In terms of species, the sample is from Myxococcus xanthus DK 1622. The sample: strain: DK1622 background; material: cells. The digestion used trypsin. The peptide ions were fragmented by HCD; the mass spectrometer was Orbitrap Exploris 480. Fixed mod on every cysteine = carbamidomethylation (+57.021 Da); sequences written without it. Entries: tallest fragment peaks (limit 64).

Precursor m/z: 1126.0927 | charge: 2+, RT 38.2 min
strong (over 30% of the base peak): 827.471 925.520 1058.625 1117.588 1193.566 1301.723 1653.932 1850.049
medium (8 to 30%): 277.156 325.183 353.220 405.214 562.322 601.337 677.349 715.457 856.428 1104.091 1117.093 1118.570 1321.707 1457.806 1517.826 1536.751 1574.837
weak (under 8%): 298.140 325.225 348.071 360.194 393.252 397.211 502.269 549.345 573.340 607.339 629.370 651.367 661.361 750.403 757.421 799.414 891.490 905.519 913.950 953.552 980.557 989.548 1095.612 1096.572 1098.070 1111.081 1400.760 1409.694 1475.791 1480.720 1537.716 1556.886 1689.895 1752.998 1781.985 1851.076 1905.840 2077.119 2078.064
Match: VLIVDDVASSGDTLELATALAR plus a sodium ion in place of a proton (+21.982 Da), site not determined
Conf.: 40%
Peak assignments: 562.322 b5 | 607.339 y12-NH3^2 | 677.349 b6 | 715.457 y7 | 827.471 y8-NH3 | 913.950 y18^2 | 1058.625 y10 | 1117.093 precursor-H2O^2 | 1117.588 precursor-NH3^2 | 1193.566 b12 | 1475.791 y15 | 1536.751 b15 | 1574.837 y16 | 1689.895 y17 | 2077.119 b21